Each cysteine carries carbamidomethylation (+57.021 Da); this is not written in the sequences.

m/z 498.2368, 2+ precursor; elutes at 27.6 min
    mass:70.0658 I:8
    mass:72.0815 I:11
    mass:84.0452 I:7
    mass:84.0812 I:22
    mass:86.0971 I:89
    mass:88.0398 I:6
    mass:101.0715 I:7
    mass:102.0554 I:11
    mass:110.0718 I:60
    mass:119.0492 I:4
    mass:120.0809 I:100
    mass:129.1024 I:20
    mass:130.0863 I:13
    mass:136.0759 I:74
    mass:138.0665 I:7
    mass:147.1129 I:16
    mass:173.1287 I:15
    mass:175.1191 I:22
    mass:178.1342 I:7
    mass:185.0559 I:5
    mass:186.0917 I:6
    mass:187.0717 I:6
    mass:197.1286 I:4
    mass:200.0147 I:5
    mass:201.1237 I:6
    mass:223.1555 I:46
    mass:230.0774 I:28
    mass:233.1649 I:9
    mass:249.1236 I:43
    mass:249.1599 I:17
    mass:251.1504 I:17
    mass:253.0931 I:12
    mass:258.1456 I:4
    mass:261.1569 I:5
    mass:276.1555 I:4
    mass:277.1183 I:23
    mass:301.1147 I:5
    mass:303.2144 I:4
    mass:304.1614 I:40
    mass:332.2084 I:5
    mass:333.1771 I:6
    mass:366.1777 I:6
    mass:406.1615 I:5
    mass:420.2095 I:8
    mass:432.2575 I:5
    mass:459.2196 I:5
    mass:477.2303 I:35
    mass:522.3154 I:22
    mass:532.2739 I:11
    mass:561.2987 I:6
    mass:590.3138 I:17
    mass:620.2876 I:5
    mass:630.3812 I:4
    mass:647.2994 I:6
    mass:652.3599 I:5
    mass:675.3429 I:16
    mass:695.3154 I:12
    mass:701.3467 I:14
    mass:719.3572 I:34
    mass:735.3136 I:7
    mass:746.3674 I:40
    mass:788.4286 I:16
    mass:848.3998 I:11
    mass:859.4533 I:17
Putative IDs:
- IFDTEENK: confident, 98%
Precursor error: -1.7 ppm
Bond coverage: 5 of 7
Protein match: Uncharacterized protein (TPHV1_30160, A0A0B7GZ68)
Residues: 772-779
What each peak is:
E-H2O immonium 84.0452
K-NH3 immonium 84.0812
L/I immonium 86.0971
D immonium 88.0398
E immonium 102.0554
F immonium 120.0809
y1-H2O 129.1024
y1-NH3 130.0863
y1 147.1129
a2 233.1649
b2 261.1569
b4-H2O 459.2196
b4 477.2303
y5 620.2876
b6 735.3136

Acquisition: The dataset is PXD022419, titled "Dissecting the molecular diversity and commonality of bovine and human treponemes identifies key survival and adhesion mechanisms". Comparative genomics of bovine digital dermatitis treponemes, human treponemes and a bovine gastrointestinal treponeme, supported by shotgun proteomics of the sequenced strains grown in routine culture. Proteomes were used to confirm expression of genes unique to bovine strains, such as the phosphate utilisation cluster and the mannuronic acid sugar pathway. Conditions of this sample: organism: Treponema phagedenis; material: cell pellet. Peptides were generated by digestion with trypsin. Instrument of acquisition: Q Exactive.